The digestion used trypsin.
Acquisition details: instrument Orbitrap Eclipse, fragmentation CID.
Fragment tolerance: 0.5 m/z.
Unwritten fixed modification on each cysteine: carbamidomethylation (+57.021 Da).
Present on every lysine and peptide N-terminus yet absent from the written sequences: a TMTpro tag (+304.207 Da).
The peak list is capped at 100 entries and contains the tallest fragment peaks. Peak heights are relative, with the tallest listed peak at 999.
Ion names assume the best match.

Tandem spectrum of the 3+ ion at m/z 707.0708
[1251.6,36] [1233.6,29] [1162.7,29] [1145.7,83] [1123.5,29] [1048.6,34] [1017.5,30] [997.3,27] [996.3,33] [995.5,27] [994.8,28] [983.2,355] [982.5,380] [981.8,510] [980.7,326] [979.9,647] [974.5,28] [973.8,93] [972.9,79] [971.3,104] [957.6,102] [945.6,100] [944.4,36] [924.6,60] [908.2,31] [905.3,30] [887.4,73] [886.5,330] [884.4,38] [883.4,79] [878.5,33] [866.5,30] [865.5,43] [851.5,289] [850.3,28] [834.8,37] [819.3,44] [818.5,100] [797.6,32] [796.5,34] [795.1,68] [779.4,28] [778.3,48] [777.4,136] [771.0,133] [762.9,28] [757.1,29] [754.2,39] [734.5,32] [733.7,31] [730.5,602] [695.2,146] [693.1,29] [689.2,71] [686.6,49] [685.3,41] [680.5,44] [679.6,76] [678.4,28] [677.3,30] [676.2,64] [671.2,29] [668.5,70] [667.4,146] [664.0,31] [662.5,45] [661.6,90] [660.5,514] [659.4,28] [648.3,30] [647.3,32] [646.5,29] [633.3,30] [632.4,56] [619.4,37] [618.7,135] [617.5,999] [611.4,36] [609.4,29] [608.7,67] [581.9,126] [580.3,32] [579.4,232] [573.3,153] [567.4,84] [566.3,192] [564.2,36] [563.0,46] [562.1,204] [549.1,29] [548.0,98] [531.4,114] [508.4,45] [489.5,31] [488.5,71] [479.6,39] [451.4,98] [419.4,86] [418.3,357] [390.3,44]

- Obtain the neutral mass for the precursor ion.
  That works out to 2118.191 Da: (m/z − 1.00728) × 3.

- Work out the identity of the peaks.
  579.4 -> y5; 1162.7 -> y10; 581.9 -> y10²⁺; 1233.6 -> y11 +A; 617.5 -> y11²⁺; 730.5 -> y13²⁺ +PE; 851.5 -> y15²⁺ +LE; 418.3 -> b1 +L; 531.4 -> b2 +L; 660.5 -> b3 +E; 886.5 -> b5 +PE; 957.6 -> b6 +A; 771.0 -> b11²⁺; 878.5 -> y7-NH3; 1145.7 -> y10-NH3; 390.3 -> a1; 632.4 -> a3; 419.4 -> b1+i; 580.3 -> y5+i; 661.6 -> b3+i; 887.4 -> b5+i

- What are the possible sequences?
  1. LLEPEAPGLCRPPLPR | 0.99

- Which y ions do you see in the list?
  y5, y10, y11, y13 and y15.

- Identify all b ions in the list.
  b1, b2, b3, b5, b6 and b11.

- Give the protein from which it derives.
  Afadin (AFDN, P55196), residues 1675 to 1690.